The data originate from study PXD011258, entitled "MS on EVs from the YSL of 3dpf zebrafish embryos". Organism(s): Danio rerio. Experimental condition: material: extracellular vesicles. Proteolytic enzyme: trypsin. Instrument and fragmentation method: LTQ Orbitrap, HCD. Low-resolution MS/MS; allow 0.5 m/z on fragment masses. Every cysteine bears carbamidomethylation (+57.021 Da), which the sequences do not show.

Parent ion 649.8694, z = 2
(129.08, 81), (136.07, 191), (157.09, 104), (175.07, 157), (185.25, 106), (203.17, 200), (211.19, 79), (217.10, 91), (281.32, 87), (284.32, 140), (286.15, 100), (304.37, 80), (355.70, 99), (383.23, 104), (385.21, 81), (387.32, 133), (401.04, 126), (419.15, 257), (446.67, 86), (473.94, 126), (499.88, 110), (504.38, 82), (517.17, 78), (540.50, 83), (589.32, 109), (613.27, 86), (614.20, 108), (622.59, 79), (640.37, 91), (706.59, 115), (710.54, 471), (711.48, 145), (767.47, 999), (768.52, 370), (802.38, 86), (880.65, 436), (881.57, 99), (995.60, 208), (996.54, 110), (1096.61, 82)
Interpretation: SDTDLGPLILVR
Confidence in the match: 0.99
Modified residues: none
Molecular formula: C57H99N15O19
Calculated monoisotopic mass: 1297.7242 Da
Share of listed intensity explained: 64%
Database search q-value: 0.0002
Protein's organism: Danio rerio
Observed mass: 1297.724 Da
Explained peaks: 767.47 (y7); 710.54 (y6); 880.65 (y8); 768.52 (y7+i); 419.15 (b4); 995.60 (y9); 203.17 (b2); 175.07 (a2 or y1); 711.48 (y6+i); 387.32 (y3); 996.54 (y9+i); 589.32 (b6); 157.09 (y1-H2O); 286.15 (b3-H2O); 881.57 (y8+i); 355.70 (y6²⁺); 1096.61 (y10)